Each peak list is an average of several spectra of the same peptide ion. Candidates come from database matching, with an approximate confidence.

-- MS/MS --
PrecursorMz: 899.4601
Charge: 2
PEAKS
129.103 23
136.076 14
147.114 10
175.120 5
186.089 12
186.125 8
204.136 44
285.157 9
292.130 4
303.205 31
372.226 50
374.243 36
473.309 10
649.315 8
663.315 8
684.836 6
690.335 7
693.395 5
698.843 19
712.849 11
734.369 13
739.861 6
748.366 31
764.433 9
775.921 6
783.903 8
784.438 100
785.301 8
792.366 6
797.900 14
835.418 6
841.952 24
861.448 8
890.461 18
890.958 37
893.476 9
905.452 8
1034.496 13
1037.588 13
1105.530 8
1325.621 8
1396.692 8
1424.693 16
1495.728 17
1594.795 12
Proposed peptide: N[+0.9840]DYRNKIEAGYVAVGK (near certain)
PTMs: deamidation on N1
Theoretical neutral mass: 1796.9057 Da
Fragment assignments: 129.103 = y1-H2O, 136.076 = imm Y, 147.114 = y1, 186.125 = y2-H2O, 204.136 = y2, 292.130 = internal AGY, 303.205 = y3, 374.243 = y4, 473.309 = y5, 663.315 = b11++, 693.395 = y7, 712.849 = b12++, 739.861 = b13-NH3++, 748.366 = b13++, 764.433 = y8, 775.921 = y14-NH3++, 784.438 = y14++, 792.366 = b6, 797.900 = b14++, 841.952 = y15++, 890.461 = p-H2O++, 890.958 = p-NH3++, 893.476 = y9, 905.452 = b7, 1034.496 = b8, 1105.530 = b9, 1325.621 = b11, 1396.692 = a12, 1424.693 = b12, 1495.728 = b13, 1594.795 = b14

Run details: Biological source: Escherichia coli. Dissociation method: HCD.